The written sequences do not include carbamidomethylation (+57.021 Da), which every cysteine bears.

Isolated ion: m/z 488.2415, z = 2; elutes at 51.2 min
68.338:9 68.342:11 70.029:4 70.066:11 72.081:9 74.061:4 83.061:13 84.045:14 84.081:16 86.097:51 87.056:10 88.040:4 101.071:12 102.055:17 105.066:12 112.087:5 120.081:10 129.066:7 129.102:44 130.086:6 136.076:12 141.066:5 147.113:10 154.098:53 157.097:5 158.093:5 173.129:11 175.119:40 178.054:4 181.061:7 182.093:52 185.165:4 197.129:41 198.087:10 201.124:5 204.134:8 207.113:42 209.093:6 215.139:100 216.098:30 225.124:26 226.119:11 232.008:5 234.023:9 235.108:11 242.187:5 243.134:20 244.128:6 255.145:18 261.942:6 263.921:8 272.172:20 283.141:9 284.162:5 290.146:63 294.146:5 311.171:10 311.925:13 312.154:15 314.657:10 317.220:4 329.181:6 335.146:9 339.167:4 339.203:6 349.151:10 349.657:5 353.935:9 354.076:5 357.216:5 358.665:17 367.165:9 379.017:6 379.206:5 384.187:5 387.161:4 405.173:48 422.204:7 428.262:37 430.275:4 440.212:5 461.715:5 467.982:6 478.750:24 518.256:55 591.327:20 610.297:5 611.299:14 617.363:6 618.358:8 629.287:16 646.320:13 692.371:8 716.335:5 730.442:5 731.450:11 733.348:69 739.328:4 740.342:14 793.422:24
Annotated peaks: 215.139 (a2), 733.348 (y6), 290.146 (y2), 518.256 (y4), 86.097 (imm L/I), 405.173 (y3), 175.119 (y1), 225.124 (b2-H2O), 243.134 (b2), 358.665 (y6-NH3^2+), 102.055 (a1), 629.287 (y5-NH3), 312.154 (b3-H2O), 84.045 (imm E-H2O), 646.320 (y5), 101.071 (imm Q), 311.171 (int. LSQ-H2O), 314.657 (y5-H2O^2+), 329.181 (int. LSQ), 112.087 (imm R-NH3), 158.093 (y1-NH3), 440.212 (b4-H2O), 88.040 (imm D), 387.161 (y3-H2O)
Interpretation: ELSQLDDR - 0.99
Modified residues: none
Elemental formula: C39H66N12O17
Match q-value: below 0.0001
Stretches of unproven order: E1-L2

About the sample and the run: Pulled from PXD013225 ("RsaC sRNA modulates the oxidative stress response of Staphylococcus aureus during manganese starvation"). Sample origin: Staphylococcus aureus. Conditions of this sample: material: cytoplasmic proteins; method: label-free nanoLC-MS/MS. For digestion, trypsin was used.